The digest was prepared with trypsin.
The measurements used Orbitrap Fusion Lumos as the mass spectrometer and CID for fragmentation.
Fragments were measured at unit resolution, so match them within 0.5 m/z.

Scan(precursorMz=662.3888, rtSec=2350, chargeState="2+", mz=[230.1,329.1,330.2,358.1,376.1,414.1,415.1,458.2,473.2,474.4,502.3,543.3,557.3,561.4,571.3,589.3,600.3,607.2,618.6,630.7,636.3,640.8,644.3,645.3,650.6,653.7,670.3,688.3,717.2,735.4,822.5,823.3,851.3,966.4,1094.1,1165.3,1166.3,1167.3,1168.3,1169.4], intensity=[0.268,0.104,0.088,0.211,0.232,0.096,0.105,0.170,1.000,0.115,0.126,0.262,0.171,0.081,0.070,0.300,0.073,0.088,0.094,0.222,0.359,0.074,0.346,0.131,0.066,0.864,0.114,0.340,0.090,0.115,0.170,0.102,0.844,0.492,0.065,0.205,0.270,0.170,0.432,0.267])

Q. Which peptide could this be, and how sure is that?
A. [+229.1629]-QGSSVYPK[+229.1629]
Confidence: firm, 99%

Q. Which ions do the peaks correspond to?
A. y1 376.1 | y2 473.2 | y3 636.3 | y4 735.4 | y5 822.5 | y7 966.4 | b1 358.1 | b2 415.1 | b3 502.3 | b4 589.3 | b5 688.3 | b6 851.3 | b4-H2O 571.3 | b5-H2O 670.3 | precursor-H2O^2 653.7 | y2 isotope 474.4 | y5 isotope 823.3